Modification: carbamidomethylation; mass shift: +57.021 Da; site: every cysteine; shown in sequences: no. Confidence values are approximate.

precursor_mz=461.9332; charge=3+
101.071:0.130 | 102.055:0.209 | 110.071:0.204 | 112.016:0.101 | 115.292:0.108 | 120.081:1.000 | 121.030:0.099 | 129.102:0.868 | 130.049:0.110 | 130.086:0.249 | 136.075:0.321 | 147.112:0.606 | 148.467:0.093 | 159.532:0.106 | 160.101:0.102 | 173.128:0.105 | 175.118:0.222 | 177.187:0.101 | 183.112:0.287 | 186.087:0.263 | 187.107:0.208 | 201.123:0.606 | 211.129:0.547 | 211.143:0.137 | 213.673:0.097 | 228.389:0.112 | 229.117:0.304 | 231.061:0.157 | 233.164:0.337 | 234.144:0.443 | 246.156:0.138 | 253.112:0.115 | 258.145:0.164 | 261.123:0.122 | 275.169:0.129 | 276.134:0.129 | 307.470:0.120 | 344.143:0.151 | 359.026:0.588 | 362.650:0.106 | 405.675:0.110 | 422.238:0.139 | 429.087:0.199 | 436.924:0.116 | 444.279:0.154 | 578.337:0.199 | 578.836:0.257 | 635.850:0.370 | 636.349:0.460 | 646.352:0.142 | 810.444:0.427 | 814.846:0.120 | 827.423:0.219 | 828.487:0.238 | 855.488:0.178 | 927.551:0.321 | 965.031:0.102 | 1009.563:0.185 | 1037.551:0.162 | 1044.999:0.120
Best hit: LDDIVDRLPLSK
Estimated probability: 99%
Modified residues: none
Monoisotopic mass: 1382.7769 Da
Mass error: +0.6 ppm
Bonds covered: 10 of 11
Identified fragments: 129.102: y1-H2O, 130.086: y1-NH3, 147.112: y1, 201.123: a2, 229.117: b2, 234.144: y2, 344.143: b3, 444.279: y4, 578.337: y10++, 578.836: y10++ 13C, 635.850: y11++, 636.349: y11++ 13C, 827.423: b7, 828.487: y7, 927.551: y8, 1009.563: a9, 1037.551: b9

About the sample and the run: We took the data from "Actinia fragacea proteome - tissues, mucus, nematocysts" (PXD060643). The sample material stems from Actinia fragacea. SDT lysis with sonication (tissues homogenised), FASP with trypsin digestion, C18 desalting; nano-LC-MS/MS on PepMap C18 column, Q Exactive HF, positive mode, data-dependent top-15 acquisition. Sample conditions: extract: SDT buffer protein extract, trypsin digest. Protease for the digest: trypsin. Run on Q Exactive HF.